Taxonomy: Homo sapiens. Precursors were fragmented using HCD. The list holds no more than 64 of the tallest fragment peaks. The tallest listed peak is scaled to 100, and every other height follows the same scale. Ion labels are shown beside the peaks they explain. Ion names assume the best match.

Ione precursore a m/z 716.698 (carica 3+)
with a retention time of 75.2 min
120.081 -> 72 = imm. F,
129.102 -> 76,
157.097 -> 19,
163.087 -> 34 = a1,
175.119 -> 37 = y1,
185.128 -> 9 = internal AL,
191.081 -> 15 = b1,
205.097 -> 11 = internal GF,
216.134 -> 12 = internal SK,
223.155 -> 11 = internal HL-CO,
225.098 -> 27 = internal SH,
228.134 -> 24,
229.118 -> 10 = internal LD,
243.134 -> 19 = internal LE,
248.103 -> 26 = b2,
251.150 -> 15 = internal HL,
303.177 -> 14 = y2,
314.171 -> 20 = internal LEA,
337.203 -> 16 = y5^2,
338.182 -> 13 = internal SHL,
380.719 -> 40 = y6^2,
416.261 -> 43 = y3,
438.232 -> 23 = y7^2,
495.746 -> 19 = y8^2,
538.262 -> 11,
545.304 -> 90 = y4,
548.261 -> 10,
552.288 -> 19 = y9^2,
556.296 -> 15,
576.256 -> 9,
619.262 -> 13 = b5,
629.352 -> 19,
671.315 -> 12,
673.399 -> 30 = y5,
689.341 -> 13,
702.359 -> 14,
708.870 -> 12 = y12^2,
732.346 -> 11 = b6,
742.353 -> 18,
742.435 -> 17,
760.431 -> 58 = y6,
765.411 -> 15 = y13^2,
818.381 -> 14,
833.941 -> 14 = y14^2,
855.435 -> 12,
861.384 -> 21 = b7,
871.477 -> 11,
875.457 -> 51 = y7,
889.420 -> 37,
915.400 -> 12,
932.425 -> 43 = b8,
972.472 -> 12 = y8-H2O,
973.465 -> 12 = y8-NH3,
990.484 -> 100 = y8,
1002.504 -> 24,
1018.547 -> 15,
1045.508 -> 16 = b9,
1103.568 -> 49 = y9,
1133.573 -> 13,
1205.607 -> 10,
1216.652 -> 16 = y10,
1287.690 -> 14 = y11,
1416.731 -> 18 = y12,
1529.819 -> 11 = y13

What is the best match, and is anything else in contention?
(carb)-FGFSHLEALLDDSKELQR, probability 99%

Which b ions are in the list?
b1, b2, b5, b6, b7, b8 and b9.

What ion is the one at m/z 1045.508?
m/z: 1045.508 | Ion: b9 | Description: the first 9 residues (FGFSHLEAL), charge 1+

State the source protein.
Ubiquitin thioesterase OTUB1 (OTUB1, Q96FW1), residues 96 to 113.